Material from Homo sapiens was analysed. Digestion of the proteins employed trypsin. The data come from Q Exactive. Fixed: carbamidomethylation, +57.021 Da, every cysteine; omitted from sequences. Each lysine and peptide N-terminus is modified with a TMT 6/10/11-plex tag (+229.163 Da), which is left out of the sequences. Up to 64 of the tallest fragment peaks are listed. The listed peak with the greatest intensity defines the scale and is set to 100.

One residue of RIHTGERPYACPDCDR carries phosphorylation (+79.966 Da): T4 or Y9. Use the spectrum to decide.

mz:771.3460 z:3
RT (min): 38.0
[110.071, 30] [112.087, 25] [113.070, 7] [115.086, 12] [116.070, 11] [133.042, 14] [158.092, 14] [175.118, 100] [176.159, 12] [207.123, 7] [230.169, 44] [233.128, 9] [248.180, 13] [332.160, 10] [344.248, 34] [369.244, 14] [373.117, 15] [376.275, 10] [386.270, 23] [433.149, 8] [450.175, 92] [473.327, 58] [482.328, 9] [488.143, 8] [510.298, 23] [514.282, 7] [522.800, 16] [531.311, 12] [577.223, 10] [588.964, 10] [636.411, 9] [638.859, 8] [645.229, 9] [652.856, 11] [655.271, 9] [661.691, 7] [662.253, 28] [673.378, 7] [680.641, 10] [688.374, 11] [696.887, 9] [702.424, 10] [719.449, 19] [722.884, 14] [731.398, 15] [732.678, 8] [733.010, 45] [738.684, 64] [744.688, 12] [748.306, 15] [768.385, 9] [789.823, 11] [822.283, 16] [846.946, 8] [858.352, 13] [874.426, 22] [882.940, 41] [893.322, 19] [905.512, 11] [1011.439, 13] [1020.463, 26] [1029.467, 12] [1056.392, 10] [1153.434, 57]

The site is T4, that is, RIHT(ph)GERPYACPDCDR. Ion(s) y12^2 at 748.306, y8 at 1056.392 and y9 at 1153.434: match for T4, no match for Y9.

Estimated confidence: near certain
Peak labels: 175.118 is y1 | 450.175 is y3 | 738.684 is parent-H3PO4^3 | 1153.434 is y9 | 230.169 is whole tag | 882.940 is b13-H3PO4^2 | 110.071 is immonium H | 662.253 is y5 | 1020.463 is b15-H3PO4^2 | 112.087 is immonium R-NH3 | 386.270 is b1 | 893.322 is y7 | 719.449 is b4-H3PO4 | 822.283 is y6 | 373.117 is internal-CPD | 748.306 is y12^2 | 133.042 is immonium C(cam) | 158.092 is y1-NH3 | 858.352 is y14-H3PO4^2 | 531.311 is b7-H3PO4^2 | 905.512 is b6-H3PO4 | 789.823 is y13-H3PO4^2 | 332.160 is internal-PYA | 1056.392 is y8 | 577.223 is y9^2 | 696.887 is b10-H3PO4^2 | 482.328 is b2-NH3 | 645.229 is y5-NH3 | 655.271 is y10^2 | 636.411 is b3 | 488.143 is internal-PDCD | 433.149 is y3-NH3